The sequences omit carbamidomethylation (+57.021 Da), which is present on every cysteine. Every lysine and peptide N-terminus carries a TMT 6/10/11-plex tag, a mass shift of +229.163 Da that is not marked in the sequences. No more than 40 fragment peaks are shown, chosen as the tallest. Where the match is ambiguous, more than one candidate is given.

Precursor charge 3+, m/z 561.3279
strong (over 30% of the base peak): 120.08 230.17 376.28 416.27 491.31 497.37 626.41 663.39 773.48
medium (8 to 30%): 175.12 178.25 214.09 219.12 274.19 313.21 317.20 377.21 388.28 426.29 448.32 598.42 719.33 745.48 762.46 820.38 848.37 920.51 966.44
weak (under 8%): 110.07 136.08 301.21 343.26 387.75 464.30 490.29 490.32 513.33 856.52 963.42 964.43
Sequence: SVPLFM[Oxidation]VTADK (secure, 99%)
Mods: oxidation on M6 | Chemical formula: C71[13C]8H130N14[15N]2O21S | Precursor mass error: +5.5 ppm | Matched intensity: 66% | Bond coverage: 9 of 10 | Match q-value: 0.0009 | Neutral mass: 1680.962 Da | Order not fixed by the main ion series: T8-A9
Assigned peaks:
  626.41 b4
  376.28 y1
  120.08 imm(F)
  230.17 tag ion
  773.48 b5
  416.27 b2
  663.39 y4
  491.31 y2
  762.46 y5
  598.42 a4
  317.20 b1
  388.28 a2
  745.48 a5
  920.51 b6
  513.33 b3
  856.52 b6-CH4SO

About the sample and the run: Sample organism: Desulfitobacterium hafniense DCB-2. Recorded for this sample: strain: DCB-2; material: cells; extract: OFF-Gel peptide fraction; fraction: 05. Protease: trypsin. Spectra were acquired by HCD fragmentation; the instrument was Orbitrap Fusion Lumos.